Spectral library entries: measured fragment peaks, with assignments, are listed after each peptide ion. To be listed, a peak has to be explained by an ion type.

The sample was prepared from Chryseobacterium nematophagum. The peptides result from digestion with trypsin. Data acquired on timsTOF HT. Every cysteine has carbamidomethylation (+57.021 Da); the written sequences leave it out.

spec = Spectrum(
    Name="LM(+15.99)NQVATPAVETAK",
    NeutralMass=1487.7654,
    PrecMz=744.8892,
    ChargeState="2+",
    peakList=[
    (390.144,13,"int M(+15.99)NQ"),
    (448.243,6,"y_4"),
    (503.227,22,"b_4"),
    (574.299,8,"a_5"),
    (585.273,6,"b_5-NH3"),
    (602.302,9,"b_5"),
    (645.343,5,"a_6"),
    (673.333,6,"b_6"),
    (688.351,13,"y_13^2"),
    (697.388,8,"y_7-H2O"),
    (715.403,51,"y_7"),
    (774.375,4,"b_7"),
    (816.447,25,"y_8"),
    (869.465,5,"y_9-H2O"),
    (887.485,100,"y_9"),
    (986.553,32,"y_10"),
    (1114.608,7,"y_11"),
    (1228.654,30,"y_12"),
    (1324.668,10,"b_13-H2O")
]
)
Est. probability: 0.99

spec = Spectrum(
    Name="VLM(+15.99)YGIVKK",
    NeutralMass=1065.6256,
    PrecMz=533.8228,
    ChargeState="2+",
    peakList=[
    (360.194,54,"b_3"),
    (433.246,15,"int YGIV"),
    (481.210,12,"int LM(+15.99)YG"),
    (484.288,25,"y_8^2"),
    (516.282,10,"b_5-CH4SO"),
    (544.379,67,"y_5"),
    (629.363,10,"b_6-CH4SO"),
    (693.373,15,"b_6"),
    (707.442,100,"y_6"),
    (790.480,66,"y_7-CH4SO"),
    (854.474,89,"y_7"),
    (967.550,27,"y_8")
]
)
Est. probability: 0.99

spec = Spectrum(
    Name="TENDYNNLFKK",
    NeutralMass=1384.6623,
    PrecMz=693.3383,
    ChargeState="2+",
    peakList=[
    (275.203,6,"y_2"),
    (422.276,16,"y_3"),
    (442.159,3,"b_4-H2O"),
    (460.168,9,"b_4"),
    (521.273,4,"y_8^2"),
    (535.356,5,"y_4"),
    (595.239,2,"a_5"),
    (623.235,2,"b_5"),
    (649.404,11,"y_5"),
    (684.833,9,"prec-NH3^2"),
    (746.422,3,"y_6-NH3"),
    (763.445,21,"y_6"),
    (833.307,3,"b_7-H2O"),
    (834.290,4,"b_7-NH3"),
    (851.314,3,"b_7"),
    (926.511,17,"y_7"),
    (946.378,5,"b_8-H2O"),
    (947.369,3,"b_8-NH3"),
    (964.395,3,"b_8"),
    (1023.512,2,"y_8-H2O"),
    (1041.534,20,"y_8"),
    (1137.559,9,"y_9-H2O"),
    (1138.559,13,"y_9-NH3"),
    (1155.580,66,"y_9"),
    (1266.622,13,"y_10-H2O"),
    (1284.627,16,"y_10"),
    (1385.672,100,"prec")
]
)
Est. probability: 0.99